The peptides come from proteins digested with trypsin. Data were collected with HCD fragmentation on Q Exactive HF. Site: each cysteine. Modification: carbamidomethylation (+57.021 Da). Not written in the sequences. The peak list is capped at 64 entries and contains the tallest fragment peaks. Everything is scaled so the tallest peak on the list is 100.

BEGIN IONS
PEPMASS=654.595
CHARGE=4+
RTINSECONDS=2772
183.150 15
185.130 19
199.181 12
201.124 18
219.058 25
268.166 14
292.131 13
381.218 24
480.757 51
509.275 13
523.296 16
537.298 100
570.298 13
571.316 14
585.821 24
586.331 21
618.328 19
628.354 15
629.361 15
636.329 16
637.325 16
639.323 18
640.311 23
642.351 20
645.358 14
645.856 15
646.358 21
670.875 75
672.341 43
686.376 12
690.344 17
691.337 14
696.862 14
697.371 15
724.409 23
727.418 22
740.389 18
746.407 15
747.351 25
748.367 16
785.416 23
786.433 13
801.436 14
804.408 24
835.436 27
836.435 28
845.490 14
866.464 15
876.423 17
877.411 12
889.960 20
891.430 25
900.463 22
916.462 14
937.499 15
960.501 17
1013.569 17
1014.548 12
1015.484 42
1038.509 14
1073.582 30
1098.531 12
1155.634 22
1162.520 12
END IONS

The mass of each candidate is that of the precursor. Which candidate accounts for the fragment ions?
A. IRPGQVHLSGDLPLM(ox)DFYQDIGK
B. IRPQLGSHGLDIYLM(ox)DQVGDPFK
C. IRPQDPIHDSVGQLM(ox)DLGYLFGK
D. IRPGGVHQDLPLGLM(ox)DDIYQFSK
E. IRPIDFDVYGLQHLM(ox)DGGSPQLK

Result: D, IRPGGVHQDLPLGLM(ox)DDIYQFSK.

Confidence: 99%
Matched peaks:
381.22 → y3 +FSK
509.28 → y4 +Q
672.34 → y5 +Y
785.42 → y6 +I
900.46 → y7 +D
1015.48 → y8 +D
1162.52 → y9 +M(ox)
845.49 → b8
960.50 → b9 +D
480.76 → b9²⁺
1073.58 → b10 +L
537.30 → b10²⁺
585.82 → b11²⁺ +P
670.88 → b13²⁺ +LG
727.42 → b14²⁺ +L
877.41 → y15-NH3²⁺
268.17 → internal PLG